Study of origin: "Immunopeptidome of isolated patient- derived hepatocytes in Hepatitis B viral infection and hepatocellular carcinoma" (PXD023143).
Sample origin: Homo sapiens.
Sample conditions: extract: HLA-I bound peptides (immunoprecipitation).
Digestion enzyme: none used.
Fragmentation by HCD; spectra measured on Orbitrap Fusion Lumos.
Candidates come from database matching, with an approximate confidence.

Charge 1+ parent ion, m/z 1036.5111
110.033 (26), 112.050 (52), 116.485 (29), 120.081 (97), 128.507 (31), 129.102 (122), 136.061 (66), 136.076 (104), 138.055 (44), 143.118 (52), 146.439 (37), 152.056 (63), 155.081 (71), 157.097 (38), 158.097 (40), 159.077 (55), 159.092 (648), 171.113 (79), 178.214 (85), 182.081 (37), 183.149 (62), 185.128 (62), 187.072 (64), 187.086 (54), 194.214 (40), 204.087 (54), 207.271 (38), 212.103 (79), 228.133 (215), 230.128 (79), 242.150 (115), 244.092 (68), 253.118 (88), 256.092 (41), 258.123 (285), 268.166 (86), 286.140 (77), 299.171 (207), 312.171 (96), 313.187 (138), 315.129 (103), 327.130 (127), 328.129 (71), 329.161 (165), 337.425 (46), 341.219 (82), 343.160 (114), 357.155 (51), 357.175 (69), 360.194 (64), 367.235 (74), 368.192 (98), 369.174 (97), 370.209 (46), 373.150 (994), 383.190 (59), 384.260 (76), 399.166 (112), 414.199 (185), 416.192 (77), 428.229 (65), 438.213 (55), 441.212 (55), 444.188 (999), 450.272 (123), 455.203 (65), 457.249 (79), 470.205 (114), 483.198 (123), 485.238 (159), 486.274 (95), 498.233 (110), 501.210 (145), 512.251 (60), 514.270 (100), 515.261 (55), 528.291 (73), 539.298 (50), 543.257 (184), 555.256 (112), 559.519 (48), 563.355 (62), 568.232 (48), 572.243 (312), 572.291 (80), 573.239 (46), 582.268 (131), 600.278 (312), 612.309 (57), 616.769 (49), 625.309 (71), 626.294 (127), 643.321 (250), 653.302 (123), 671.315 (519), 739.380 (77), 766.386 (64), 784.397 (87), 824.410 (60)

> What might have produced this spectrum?
DAWAVGAIAY (confident)

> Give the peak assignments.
{"444.188": "b4", "373.150": "b3", "159.092": "immonium W", "671.315": "b7", "600.278": "b6", "643.321": "a7", "228.133": "AVG internal", "299.171": "AVGA internal", "543.257": "b5", "329.161": "AWA internal", "313.187": "GAIA internal", "582.268": "b6-H2O", "653.302": "b7-H2O", "242.150": "GAI internal", "136.076": "immonium Y", "253.118": "y2", "784.397": "b8", "341.219": "VGAI internal", "416.192": "a4", "428.229": "AWAV internal", "187.072": "b2", "766.386": "b8-H2O", "159.077": "a2", "515.261": "a5", "182.081": "y1"}

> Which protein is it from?
Serine/threonine-protein kinase PINK1, mitochondrial (PINK1, Q9BXM7), residues 435 to 444.